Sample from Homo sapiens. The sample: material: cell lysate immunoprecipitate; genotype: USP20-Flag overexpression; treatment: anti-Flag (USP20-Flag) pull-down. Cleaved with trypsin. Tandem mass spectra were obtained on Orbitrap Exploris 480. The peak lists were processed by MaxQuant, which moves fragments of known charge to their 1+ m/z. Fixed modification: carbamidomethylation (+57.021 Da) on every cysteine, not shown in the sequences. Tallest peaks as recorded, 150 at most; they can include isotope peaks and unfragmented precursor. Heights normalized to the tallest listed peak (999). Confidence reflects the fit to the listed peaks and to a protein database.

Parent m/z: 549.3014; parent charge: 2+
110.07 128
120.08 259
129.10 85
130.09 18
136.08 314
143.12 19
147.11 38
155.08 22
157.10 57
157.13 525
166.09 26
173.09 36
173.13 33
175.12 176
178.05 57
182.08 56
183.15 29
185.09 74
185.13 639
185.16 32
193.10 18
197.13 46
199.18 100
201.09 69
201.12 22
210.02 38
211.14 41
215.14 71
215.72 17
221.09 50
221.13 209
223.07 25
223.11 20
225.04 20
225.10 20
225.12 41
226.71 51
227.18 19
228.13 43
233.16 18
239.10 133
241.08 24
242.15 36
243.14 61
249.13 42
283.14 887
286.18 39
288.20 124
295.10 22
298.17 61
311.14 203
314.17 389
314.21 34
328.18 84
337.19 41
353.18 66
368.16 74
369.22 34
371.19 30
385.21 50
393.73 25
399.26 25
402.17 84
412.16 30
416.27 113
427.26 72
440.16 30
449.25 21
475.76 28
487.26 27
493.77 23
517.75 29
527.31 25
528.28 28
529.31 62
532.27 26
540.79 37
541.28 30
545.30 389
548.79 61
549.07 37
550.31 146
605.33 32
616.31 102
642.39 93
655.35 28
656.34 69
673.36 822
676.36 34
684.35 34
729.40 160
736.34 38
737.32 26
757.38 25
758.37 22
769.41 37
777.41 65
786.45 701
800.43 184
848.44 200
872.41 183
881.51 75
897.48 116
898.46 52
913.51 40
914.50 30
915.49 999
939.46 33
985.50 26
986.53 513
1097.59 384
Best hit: SPLALETPNR
Posterior probability: 0.90
Elemental formula: C47H80N14O16
Calculated mass: 1096.5877 Da
Intensity explained: 8%
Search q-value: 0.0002
Protein match: Terminal uridylyltransferase 4 (TUT4, Q5TAX3)
Position in protein: 617-626
Stretches of unproven order: S1-P2, T7-N9
Annotation:
157.10: a2
175.12: y1
185.09: b2
298.17: b3
369.22: b4
487.26: y4
540.79: prec-17(2+)
616.31: y5
729.40: y6
800.43: y7
913.51: y8